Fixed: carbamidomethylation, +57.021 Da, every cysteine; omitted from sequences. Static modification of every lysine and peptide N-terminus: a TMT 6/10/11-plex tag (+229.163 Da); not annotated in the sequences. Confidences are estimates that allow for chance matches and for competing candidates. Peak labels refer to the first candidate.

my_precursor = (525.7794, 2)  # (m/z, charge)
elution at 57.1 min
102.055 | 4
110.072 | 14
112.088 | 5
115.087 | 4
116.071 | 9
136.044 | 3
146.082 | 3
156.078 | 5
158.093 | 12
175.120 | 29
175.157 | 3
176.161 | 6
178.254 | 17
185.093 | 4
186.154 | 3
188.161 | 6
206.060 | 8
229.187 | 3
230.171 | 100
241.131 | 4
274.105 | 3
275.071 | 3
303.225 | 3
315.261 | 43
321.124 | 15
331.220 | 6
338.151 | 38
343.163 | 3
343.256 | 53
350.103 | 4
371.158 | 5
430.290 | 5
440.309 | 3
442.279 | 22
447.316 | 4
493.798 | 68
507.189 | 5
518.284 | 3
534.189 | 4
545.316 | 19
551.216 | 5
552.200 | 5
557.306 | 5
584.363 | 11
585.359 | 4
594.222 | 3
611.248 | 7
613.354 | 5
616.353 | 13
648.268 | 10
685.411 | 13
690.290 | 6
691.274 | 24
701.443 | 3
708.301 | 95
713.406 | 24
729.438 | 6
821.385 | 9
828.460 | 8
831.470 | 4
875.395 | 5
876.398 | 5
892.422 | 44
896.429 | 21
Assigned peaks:
E immonium 102.06
R-NH3 immonium 112.09
y1-NH3 158.09
y1 175.12
internal-PS 185.09
whole tag 230.17
internal-SGE 274.11
a1 315.26
y2-NH3 321.12
y2 338.15
b1 343.26
internal-GEM(diox) 350.10
internal-PSGE 371.16
b2 440.31
y4-NH3 507.19
internal-PSGEM(diox) 534.19
b4 584.36
y5-NH3 594.22
y5 611.25
a5 685.41
y6-H2O 690.29
y6-NH3 691.27
y6 708.30
b5 713.41
Call: LPSGEM(diox)R - fairly high
Modified residues: dioxidation on M6
Error: +6.1 ppm
Explained intensity: 57%
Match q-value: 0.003
Source protein: Large ribosomal subunit protein uL2 (rplB, B8G1W9)
Residues: 176-182
Neutral mass: 1049.544 Da
Order taken from the database: S3-G4

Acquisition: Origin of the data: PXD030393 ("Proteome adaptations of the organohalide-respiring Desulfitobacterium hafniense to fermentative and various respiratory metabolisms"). Biological source: Desulfitobacterium hafniense DCB-2. Recorded for this sample: strain: DCB-2; material: cells; extract: OFF-Gel peptide fraction; fraction: 08. For digestion, trypsin was used. The mass spectrometer used was Orbitrap Fusion Lumos, with HCD as the fragmentation method.